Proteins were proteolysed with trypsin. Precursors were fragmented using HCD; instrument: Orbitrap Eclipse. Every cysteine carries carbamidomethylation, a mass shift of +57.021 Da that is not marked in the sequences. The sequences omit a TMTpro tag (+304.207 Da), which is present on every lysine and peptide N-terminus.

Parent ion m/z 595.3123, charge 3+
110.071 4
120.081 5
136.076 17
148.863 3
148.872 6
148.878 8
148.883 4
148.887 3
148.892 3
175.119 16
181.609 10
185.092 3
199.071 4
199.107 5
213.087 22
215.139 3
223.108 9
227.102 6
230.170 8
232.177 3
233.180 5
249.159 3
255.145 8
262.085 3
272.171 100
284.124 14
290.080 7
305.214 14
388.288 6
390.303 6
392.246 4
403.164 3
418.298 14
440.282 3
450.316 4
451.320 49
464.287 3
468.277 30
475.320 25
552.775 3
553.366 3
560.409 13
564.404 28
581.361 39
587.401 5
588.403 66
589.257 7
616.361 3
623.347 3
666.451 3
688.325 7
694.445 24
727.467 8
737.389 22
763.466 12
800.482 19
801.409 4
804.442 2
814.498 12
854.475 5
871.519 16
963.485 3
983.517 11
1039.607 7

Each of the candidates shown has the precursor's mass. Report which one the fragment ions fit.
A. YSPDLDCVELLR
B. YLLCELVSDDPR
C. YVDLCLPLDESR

(B)

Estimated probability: 99%
Assignments:
- 136.076: imm. Y
- 175.119: y1
- 255.145: y2-NH3
- 272.171: y2
- 305.214: whole tag
- 403.164: internal LCE
- 440.282: a1
- 468.277: b1
- 553.366: a2
- 581.361: b2
- 589.257: y5
- 666.451: a3
- 688.325: y6
- 694.445: b3
- 801.409: y7
- 854.475: b4
- 983.517: b5